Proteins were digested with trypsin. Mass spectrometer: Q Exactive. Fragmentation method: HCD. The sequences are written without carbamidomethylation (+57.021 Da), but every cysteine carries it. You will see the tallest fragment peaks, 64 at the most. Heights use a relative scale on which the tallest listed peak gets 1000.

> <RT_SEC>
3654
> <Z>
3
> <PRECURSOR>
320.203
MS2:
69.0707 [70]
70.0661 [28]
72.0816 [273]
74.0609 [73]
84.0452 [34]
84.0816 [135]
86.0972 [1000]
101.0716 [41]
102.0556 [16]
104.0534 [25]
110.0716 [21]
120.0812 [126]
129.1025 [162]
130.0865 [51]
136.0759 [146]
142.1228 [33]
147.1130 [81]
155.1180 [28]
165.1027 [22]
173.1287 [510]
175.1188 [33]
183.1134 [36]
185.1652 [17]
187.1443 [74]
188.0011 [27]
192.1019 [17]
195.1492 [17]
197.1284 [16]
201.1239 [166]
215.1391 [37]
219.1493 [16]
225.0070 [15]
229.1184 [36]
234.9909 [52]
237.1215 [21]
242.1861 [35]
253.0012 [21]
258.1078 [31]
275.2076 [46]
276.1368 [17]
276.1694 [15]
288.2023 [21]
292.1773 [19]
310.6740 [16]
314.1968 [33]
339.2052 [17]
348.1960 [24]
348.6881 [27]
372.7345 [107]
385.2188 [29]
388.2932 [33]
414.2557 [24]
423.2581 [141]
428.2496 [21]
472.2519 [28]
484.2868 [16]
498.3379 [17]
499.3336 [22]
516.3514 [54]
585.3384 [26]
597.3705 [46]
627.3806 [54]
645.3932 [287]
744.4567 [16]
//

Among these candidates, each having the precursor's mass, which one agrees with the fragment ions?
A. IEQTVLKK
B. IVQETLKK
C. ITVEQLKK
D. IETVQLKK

C (ITVEQLKK). b and y ion matches: 5 for A, 5 for B, 10 for C and 6 for D.

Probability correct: 99%
Assignments: 86.10 [imm(L/I)], 173.13 [int. TV-CO], 645.39 [y5], 72.08 [imm(V)], 201.12 [int. TV], 129.10 [y1-H2O], 423.26 [y7²⁺], 84.08 [imm(K-NH3)], 372.73 [y6²⁺], 147.11 [y1], 187.14 [a2], 74.06 [y1²⁺], 627.38 [y5-H2O], 516.35 [y4], 130.09 [y1-NH3], 275.21 [y2], 101.07 [imm(Q)], 215.14 [b2], 229.12 [int. VE], 183.11 [int. TV-H2O], 242.19 [int. LK], 84.05 [imm(E-H2O)], 314.20 [precursor-H2O³⁺], 388.29 [y3], 258.11 [int. EQ], 414.26 [y7-H2O²⁺], 498.34 [y4-H2O], 197.13 [b2-H2O], 102.06 [imm(E)], 744.46 [y6]